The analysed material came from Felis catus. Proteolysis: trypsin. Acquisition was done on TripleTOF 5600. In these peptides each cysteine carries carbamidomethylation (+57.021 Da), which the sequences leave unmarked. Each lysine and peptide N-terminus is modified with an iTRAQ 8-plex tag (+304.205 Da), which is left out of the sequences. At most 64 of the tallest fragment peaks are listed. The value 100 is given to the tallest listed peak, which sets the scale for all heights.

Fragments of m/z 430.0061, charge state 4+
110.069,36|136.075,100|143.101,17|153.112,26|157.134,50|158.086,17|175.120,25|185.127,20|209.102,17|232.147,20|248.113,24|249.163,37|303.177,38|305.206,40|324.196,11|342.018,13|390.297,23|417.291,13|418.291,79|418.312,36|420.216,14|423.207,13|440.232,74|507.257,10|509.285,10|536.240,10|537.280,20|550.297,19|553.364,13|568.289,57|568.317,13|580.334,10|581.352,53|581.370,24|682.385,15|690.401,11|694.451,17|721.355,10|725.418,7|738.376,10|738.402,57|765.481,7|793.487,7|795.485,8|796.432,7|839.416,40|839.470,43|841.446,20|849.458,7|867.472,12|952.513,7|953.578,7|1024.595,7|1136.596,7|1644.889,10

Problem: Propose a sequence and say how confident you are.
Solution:
- IYIALTGLQHAGR	0.99

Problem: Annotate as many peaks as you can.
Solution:
175.120  y1
303.177  y3
440.232  y4
568.289  y5
738.402  y7
418.291  b1
581.352  b2
694.451  b3
765.481  b4
423.207  y4-NH3
390.297  a1
553.364  a2
157.134  internal IA-CO
185.127  internal IA
209.102  internal HA
110.069  imm H
136.075  imm Y

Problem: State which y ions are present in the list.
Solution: y1, y3, y4, y5 and y7.

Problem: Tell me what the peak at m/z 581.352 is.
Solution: m/z 581.352, ion b2, the first 2 residues (IY), charge 1+.

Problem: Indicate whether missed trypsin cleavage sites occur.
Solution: Missed cleavages: none.